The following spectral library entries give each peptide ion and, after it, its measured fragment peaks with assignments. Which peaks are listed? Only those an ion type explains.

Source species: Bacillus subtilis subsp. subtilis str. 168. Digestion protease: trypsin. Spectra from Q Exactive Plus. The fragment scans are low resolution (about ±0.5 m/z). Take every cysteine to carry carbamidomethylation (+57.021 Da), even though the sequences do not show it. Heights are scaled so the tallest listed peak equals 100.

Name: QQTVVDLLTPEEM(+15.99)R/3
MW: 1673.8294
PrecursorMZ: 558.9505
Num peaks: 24
304.2 5 y(2)-H2O
322.2 6 y(2)
339.1 41 y(5) 2+
389.6 32 y(6) 2+
437.3 10 y(7)-H2O 2+
449.1 16 b(8) 2+
490.8 20 b(9)-H2O 2+
493.8 14 y(8)-H2O 2+
499.7 72 b(9) 2+
528.3 13 a(5)
580.3 8 y(4)
600.8 46 y(10)-H2O 2+
610.0 4 y(10) 2+
650.6 12 y(11)-H2O 2+
653.3 15 b(6)-H2O
659.4 9 y(11) 2+
677.3 100 y(5)
701.0 8 y(12)-H2O 2+
766.3 9 b(7)-H2O
778.4 36 y(6)
784.4 30 b(7)
873.5 5 y(7)-H2O
897.4 18 b(8)
998.5 13 b(9)
Estimated confidence: near certain, 99%